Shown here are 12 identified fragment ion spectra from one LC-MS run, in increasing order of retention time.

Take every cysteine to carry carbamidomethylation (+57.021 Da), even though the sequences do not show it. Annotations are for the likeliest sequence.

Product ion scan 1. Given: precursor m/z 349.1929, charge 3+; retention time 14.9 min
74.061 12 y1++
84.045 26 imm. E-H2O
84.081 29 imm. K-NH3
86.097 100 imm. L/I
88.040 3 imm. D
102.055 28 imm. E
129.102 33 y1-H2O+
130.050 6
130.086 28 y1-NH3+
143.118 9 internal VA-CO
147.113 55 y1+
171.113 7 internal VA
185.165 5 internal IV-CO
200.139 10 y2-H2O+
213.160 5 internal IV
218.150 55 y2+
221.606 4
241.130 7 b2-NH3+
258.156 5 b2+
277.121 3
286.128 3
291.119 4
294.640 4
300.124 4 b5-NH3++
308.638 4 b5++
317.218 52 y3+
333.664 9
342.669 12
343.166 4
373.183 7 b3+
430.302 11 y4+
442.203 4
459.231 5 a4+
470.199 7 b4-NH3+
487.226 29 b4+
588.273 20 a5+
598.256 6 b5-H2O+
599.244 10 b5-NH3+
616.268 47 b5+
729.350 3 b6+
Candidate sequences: {"TRDNEIVAK": "99%"}
Mods: none
Matched intensity: 92%

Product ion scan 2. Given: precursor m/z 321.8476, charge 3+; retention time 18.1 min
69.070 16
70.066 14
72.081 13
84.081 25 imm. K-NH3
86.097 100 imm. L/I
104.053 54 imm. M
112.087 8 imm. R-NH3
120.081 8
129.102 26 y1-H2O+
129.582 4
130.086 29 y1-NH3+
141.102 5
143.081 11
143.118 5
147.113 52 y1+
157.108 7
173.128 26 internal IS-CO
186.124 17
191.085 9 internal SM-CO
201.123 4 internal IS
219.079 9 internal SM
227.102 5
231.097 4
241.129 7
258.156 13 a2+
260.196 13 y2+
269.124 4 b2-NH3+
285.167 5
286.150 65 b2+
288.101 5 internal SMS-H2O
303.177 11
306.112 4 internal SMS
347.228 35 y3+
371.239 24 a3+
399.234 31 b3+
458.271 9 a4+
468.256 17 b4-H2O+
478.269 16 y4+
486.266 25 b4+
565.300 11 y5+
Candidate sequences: {"REISMSIK": "99%"}
Mods: none
Matched intensity: 82%

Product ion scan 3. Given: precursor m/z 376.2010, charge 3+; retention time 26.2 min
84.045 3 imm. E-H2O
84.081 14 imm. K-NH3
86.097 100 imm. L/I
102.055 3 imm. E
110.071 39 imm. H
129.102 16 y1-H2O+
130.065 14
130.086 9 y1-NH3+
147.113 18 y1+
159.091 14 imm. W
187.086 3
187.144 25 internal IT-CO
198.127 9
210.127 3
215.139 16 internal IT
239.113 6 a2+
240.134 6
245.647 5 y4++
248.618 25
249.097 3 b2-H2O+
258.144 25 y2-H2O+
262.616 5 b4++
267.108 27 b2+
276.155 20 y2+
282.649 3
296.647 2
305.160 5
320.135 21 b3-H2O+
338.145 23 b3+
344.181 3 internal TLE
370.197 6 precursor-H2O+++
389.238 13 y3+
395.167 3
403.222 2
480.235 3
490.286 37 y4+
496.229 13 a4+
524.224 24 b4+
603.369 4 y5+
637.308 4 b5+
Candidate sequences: {"HEAWITLEK": "99%"}
Mods: none
Matched intensity: 86%

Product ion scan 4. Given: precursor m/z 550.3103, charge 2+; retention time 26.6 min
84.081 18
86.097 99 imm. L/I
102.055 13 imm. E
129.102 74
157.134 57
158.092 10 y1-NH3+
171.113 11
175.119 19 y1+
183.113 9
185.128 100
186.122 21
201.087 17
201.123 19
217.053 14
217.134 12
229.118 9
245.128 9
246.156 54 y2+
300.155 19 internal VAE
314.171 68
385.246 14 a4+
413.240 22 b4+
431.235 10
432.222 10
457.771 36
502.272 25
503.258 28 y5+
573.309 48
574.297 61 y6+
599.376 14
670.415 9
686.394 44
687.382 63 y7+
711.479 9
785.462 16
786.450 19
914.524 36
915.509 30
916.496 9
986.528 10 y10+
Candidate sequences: {"IVAEIAGAEAR": "98%"}
Mods: none
Matched intensity: 35%
Probably co-isolated: LAEVLAAANAR [z=2] - b2+ 185.128, b3+ 314.171, y4+ 431.235, y5+ 502.272, y6+ 573.309, y7+ 686.394, y8+ 785.462

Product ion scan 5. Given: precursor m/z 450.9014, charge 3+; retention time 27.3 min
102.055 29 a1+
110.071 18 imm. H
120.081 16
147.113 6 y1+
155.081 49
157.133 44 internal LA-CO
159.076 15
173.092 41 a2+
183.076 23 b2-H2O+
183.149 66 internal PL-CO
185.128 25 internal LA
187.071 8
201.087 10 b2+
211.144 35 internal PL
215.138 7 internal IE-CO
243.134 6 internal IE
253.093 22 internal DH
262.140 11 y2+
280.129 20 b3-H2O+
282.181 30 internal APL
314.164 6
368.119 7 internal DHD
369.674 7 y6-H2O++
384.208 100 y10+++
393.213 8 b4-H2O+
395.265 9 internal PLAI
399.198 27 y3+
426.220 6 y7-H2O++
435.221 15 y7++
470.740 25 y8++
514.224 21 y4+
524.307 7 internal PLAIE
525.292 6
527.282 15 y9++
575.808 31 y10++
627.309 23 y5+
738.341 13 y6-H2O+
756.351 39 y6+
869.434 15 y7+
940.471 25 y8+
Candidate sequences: {"EAPLAIELDHDK": "99%"}
Mods: none
Matched intensity: 89%

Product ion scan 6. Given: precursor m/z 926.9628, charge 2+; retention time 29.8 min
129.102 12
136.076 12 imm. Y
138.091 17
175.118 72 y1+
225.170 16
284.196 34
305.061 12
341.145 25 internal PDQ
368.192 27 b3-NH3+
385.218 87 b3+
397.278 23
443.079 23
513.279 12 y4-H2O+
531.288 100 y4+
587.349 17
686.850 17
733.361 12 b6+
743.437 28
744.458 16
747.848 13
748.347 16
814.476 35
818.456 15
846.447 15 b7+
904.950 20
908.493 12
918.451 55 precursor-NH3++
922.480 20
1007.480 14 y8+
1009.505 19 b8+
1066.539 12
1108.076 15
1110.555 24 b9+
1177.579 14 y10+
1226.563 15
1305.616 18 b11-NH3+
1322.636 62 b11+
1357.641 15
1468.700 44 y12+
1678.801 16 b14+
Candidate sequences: {"RLDYQGIYTPDQVER": "99%"}
Mods: none
Matched intensity: 61%

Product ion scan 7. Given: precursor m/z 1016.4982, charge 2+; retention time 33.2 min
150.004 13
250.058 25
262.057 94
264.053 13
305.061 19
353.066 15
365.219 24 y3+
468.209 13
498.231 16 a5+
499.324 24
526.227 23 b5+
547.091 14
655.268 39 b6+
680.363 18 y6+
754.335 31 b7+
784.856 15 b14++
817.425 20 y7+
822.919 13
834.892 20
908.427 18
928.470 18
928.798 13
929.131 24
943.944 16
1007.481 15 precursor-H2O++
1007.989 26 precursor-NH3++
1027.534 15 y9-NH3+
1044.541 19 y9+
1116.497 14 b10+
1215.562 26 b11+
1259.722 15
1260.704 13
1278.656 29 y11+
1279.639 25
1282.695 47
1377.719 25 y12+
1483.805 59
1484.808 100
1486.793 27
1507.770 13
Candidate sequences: {"TTGEHEVSFQVHSEVFAK": "90%"}
Mods: none
Matched intensity: 35%

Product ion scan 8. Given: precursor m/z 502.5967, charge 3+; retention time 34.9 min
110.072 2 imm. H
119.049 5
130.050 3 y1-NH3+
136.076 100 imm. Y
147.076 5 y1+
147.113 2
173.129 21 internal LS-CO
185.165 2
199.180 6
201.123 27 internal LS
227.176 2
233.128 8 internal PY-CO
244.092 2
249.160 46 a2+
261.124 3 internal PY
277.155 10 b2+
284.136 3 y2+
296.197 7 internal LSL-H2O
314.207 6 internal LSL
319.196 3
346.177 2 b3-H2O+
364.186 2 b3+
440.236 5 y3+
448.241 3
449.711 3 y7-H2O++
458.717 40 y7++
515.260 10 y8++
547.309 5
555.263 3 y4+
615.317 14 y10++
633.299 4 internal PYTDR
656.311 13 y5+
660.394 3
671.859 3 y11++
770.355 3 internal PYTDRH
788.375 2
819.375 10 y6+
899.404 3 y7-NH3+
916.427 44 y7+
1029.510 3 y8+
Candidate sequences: {"YLSLLPYTDRHQ": "99%"}
Mods: none
Matched intensity: 92%
Probably co-isolated: LIDQATAEIVETAK [z=3] - y1+ 147.113, b2+ 227.176, y3+ 319.196, y4+ 448.241, y5+ 547.309, y6+ 660.394

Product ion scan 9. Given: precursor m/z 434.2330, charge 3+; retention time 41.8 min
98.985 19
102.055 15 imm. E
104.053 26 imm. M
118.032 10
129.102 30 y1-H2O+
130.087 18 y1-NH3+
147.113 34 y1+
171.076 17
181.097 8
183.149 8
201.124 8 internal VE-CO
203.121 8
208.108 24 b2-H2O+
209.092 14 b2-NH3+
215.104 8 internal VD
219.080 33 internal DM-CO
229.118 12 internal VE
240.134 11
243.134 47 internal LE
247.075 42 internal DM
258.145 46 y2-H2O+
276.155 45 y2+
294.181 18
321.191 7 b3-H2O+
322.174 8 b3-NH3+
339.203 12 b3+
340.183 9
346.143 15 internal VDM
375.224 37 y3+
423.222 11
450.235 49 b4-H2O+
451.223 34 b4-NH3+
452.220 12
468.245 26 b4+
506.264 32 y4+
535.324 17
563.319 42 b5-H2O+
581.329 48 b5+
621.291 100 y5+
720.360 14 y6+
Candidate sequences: {"QPLELVDMVEK": "99%"}
Mods: none
Matched intensity: 85%

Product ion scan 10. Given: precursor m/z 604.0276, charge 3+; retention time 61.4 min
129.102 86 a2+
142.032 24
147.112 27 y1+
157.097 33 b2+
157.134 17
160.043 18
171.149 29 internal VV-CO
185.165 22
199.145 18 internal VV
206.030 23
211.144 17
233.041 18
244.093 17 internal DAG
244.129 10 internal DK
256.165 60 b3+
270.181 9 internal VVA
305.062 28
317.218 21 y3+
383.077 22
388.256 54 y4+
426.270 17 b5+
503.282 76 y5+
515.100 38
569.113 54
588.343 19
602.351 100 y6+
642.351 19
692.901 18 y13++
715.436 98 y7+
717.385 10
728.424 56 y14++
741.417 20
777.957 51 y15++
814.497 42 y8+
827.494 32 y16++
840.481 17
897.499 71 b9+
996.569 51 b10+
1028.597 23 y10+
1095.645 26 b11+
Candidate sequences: {"GVVVAIDKDVVLVDAGLK": "99%"}
Mods: none
Matched intensity: 74%

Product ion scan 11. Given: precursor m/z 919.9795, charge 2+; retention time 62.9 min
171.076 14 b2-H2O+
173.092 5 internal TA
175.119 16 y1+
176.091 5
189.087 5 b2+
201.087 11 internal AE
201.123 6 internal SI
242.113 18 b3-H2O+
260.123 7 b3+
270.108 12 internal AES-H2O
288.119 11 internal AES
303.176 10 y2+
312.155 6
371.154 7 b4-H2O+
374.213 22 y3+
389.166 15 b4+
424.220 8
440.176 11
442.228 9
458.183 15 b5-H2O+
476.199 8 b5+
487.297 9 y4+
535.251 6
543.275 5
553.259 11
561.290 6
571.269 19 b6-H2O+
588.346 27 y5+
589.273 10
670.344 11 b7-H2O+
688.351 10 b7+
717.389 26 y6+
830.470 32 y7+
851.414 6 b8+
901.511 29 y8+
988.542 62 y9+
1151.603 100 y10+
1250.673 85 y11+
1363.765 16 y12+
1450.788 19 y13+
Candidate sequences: {"STAESIVYSALETLAQR": "99%"}
Mods: none
Matched intensity: 89%

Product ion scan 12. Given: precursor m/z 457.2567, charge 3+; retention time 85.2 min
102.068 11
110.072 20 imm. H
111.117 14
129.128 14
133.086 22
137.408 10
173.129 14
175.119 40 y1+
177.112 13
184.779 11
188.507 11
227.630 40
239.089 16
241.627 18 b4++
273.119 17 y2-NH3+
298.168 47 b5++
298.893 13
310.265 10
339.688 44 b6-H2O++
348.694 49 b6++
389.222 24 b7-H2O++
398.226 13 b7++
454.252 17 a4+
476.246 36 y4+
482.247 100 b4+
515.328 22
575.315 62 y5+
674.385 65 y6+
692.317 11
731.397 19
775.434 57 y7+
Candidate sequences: {"RTSHITVVVSDR": "99%"}
Mods: none
Matched intensity: 71%

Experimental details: Sample conditions: method: data-dependent acquisition. enzyme=trypsin. The fragmentation method was HCD.